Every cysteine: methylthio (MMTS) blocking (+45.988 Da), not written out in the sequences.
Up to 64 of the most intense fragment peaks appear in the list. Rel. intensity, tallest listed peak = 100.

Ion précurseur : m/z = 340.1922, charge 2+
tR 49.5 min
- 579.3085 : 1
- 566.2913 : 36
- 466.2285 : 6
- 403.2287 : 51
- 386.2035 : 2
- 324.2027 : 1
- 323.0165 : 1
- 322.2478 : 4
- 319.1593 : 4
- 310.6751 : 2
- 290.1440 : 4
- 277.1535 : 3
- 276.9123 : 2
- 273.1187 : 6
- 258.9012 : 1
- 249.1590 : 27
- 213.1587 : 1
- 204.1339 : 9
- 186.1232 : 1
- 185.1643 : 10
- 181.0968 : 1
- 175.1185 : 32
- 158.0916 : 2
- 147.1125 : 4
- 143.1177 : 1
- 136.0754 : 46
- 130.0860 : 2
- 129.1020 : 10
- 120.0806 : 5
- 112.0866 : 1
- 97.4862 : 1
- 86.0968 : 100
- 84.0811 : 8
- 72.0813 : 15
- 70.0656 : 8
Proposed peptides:
1. IYGAGAK (fair, 75%)
Peaks accounted for:
imm(K-NH3) 84.0811
imm(L/I) 86.0968
y1-H2O 129.1020
y1-NH3 130.0860
imm(Y) 136.0754
y1 147.1125
a2 249.1590
b2 277.1535
y5-NH3 386.2035
y5 403.2287
y6 566.2913

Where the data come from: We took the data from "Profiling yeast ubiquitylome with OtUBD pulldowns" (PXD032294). The biological source of the sample is Saccharomyces cerevisiae. Recorded for this sample: material: whole cell lysate, affinity pulldown eluate; medium: YPD; time: mid-exponential phase. Proteins were digested with trypsin. Instrument | Q Exactive.